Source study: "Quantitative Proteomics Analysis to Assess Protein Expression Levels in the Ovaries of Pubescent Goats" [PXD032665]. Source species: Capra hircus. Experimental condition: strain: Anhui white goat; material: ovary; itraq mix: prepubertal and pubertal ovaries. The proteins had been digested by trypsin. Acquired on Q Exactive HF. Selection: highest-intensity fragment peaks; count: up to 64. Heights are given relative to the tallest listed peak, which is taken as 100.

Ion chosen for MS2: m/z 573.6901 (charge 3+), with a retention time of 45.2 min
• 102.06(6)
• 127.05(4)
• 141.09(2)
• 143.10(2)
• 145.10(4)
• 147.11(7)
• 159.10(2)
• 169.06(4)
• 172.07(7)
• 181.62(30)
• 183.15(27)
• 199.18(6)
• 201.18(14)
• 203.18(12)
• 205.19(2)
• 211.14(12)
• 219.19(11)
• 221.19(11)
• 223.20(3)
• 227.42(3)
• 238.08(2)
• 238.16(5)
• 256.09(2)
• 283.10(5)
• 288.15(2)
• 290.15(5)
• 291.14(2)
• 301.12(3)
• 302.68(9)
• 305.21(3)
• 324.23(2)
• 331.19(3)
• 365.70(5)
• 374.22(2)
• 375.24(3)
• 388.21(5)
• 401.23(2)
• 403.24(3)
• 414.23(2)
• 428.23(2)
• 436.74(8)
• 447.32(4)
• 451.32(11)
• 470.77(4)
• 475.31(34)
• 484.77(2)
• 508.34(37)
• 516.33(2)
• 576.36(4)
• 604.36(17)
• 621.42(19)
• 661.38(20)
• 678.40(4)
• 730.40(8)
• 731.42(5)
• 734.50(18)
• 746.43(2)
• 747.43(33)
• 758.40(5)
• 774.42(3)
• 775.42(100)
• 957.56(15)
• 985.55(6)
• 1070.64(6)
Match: no confident match
Neutral mass: 1718.048 Da